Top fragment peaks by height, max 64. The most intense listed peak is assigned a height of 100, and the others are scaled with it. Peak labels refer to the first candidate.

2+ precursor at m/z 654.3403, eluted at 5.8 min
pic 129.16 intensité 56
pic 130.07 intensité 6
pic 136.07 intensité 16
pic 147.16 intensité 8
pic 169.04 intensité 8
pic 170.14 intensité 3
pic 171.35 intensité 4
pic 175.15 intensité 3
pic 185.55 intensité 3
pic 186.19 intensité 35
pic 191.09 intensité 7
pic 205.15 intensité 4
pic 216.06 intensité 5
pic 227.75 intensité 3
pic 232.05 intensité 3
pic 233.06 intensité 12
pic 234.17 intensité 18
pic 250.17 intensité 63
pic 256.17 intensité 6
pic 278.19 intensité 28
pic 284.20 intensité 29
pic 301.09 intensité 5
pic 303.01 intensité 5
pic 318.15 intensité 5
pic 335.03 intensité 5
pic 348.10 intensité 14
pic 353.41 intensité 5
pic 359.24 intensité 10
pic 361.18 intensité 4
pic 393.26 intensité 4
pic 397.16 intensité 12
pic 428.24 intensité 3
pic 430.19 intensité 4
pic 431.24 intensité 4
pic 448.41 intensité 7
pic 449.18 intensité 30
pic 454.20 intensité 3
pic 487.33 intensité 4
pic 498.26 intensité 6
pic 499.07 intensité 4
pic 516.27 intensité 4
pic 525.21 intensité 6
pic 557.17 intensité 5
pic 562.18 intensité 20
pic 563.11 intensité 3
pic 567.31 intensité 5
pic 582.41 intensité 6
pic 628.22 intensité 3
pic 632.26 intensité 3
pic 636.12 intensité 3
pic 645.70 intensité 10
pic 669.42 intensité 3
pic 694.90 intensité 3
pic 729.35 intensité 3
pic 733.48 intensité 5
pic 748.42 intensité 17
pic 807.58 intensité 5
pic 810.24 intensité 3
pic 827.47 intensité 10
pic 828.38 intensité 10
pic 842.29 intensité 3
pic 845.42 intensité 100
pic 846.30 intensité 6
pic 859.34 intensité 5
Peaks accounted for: {"147.16": "y1+ +K", "234.17": "y2+ +S", "348.10": "y3+ +N", "449.18": "y4+ +T", "562.18": "y5+ +L", "748.42": "y6+ +W", "845.42": "y7+ +P", "278.19": "b2+ +NY", "335.03": "b3+ +G", "859.34": "b7+", "129.16": "y1-H2O+", "827.47": "y7-H2O+", "318.15": "b3-NH3+", "729.35": "b6-NH3+", "250.17": "a2+", "136.07": "imm Y", "563.11": "y5+ isotope", "846.30": "y7+ isotope"}
Match: NYGKPWLTNSK (very strong)
PTMs: none | Molecular formula: C60H90N16O17 | Monoisotopic mass: 1306.6670 Da | Precursor error: -0.7 ppm | Share of listed intensity explained: 58% | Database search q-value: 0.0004 | Observed mass: 1306.666 Da

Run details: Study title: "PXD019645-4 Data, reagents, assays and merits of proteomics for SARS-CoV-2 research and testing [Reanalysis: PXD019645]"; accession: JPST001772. Digestion was done with trypsin. Spectra from Orbitrap Fusion Lumos. Fragment m/z values are accurate only to about 0.5.